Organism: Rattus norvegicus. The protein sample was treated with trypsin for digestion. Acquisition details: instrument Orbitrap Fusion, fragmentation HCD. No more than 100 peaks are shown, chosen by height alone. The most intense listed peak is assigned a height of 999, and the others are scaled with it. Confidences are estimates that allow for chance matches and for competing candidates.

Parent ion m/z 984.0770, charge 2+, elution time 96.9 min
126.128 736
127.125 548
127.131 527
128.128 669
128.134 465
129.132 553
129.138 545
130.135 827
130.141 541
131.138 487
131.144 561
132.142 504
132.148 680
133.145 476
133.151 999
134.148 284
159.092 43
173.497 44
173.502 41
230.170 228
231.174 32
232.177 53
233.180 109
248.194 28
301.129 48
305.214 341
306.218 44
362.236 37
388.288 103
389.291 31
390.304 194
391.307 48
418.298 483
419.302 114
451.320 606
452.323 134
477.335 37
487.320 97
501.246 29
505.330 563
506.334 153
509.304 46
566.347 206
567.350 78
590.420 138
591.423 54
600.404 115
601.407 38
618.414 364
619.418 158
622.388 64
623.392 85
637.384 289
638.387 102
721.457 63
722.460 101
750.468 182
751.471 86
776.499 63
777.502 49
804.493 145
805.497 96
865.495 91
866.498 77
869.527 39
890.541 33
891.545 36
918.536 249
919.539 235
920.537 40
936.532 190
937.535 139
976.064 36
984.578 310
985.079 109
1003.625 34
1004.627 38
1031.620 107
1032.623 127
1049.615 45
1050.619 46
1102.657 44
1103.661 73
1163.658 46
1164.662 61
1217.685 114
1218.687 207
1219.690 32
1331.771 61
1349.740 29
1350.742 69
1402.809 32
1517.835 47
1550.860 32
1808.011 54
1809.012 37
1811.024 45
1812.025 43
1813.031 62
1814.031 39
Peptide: [TMTpro]-LSIWNIADIADK[TMTpro] (99%)
Elemental formula: C78[13C]14H149N17[15N]4O25 | Explained intensity: 87% | Backbone bonds with an ion: 11 of 11 | From protein: WD repeat-containing protein 7 (Wdr7, Q9ERH3) | Protein positions: 353-364 | Taxon: Rattus norvegicus | Observed mass: 1966.139 Da
Matched peaks:
| m/z | ion |
|---|---|
| 451.32 | y_1 |
| 566.35 | y_2 |
| 637.38 | y_3 |
| 750.47 | y_4 |
| 865.50 | y_5 |
| 936.53 | y_6 |
| 1049.62 | y_7 |
| 1163.66 | y_8 |
| 1349.74 | y_9 |
| 418.30 | b_1 |
| 505.33 | b_2 |
| 618.41 | b_3 |
| 804.49 | b_4 |
| 918.54 | b_5 |
| 1031.62 | b_6 |
| 1102.66 | b_7 |
| 1217.69 | b_8 |
| 487.32 | b_2-H2O |
| 600.40 | b_3-H2O |
| 390.30 | a_1 |
| 477.34 | a_2 |
| 590.42 | a_3 |
| 776.50 | a_4 |
| 890.54 | a_5 |
| 1003.63 | a_6 |
| 301.13 | int. WN |
| 501.25 | int. SIWN |
| 159.09 | imm W |
| 305.21 | tag ion |
| 126.13 | reporter ion |
| 127.13 | reporter ion |
| 127.13 | reporter ion |
| 128.13 | reporter ion |
| 128.13 | reporter ion |
| 129.13 | reporter ion |
| 129.14 | reporter ion |
| 130.14 | reporter ion |
| 130.14 | reporter ion |
| 131.14 | reporter ion |
| 131.14 | reporter ion |
| 132.14 | reporter ion |
| 132.15 | reporter ion |
| 133.15 | reporter ion |
| 133.15 | reporter ion |
| 134.15 | reporter ion |
| 306.22 | tag ion isotope |
| 391.31 | a_1 isotope |
| 419.30 | b_1 isotope |
| 452.32 | y_1 isotope |
| 506.33 | b_2 isotope |
| 567.35 | y_2 isotope |
| 591.42 | a_3 isotope |
| 601.41 | b_3-H2O isotope |
| 619.42 | b_3 isotope |
| 638.39 | y_3 isotope |
| 751.47 | y_4 isotope |
| 777.50 | a_4 isotope |
| 805.50 | b_4 isotope |
| 866.50 | y_5 isotope |
| 891.55 | a_5 isotope |
| 919.54 | b_5 isotope |
| 920.54 | b_5 2nd isotope |
| 937.54 | y_6 isotope |
| 1004.63 | a_6 isotope |
| 1032.62 | b_6 isotope |
| 1050.62 | y_7 isotope |
| 1164.66 | y_8 isotope |